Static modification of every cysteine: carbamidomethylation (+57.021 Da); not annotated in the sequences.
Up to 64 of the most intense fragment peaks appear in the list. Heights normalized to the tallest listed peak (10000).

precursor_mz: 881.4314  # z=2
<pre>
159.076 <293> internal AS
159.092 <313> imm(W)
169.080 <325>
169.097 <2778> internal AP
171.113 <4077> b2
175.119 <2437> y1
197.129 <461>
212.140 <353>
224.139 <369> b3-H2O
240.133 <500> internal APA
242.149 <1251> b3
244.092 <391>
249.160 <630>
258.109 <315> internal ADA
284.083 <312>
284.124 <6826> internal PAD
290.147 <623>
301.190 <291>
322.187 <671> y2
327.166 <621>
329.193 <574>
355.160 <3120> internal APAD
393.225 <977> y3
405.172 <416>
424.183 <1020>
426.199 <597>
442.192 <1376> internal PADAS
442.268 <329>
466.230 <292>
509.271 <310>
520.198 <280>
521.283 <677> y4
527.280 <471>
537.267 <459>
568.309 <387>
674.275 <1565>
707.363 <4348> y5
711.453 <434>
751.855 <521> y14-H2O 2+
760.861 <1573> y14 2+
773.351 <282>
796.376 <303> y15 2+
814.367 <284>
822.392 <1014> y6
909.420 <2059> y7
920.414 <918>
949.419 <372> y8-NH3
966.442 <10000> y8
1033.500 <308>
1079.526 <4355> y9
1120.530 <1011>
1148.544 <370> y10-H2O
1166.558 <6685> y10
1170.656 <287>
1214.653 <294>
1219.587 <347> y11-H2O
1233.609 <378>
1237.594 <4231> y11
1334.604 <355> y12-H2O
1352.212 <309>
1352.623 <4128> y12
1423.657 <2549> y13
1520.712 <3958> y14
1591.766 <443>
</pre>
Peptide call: GIAPADASLGSDWQAFR [99%]
Formula: C78H116N22O25 | Mass error: +0.0 ppm | Explained intensity: 82% | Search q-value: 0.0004 | Source protein: LysM domain-containing protein (Rmet_3566, Q1LHD8) | Protein positions: 172-188 | Observed mass: 1760.848 Da

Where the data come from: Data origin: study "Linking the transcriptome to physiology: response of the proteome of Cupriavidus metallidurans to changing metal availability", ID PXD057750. Source species: Cupriavidus metallidurans CH34. Sample conditions: medium: Tris-buffered mineral salt medium with sodium gluconate. Proteins were digested with trypsin. Fragmentation: HCD; instrument: Orbitrap Exploris 480.